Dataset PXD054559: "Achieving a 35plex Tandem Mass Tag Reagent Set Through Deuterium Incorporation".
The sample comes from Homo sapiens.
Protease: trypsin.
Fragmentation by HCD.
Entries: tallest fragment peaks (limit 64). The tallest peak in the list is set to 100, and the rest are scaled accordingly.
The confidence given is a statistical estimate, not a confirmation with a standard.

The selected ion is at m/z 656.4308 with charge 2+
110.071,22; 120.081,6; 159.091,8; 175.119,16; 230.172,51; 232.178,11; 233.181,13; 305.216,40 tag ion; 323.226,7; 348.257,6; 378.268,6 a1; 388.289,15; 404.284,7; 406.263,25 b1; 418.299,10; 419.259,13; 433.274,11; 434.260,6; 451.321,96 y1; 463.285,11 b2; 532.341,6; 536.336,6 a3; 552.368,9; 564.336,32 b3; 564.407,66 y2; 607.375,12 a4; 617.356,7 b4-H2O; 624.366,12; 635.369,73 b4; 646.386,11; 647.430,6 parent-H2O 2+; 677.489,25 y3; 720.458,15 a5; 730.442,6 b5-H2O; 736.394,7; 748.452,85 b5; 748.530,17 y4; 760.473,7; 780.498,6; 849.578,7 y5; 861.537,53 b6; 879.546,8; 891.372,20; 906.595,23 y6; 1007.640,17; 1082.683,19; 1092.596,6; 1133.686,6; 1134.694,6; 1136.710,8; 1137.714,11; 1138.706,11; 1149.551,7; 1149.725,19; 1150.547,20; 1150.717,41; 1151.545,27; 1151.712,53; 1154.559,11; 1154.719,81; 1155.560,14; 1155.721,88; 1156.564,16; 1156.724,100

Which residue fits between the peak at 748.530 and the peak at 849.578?
The peaks are 101.048 apart, matching threonine (T) with residue mass 101.048.

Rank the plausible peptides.
[+304.2071]-TGTAILK[+304.2071] 0.99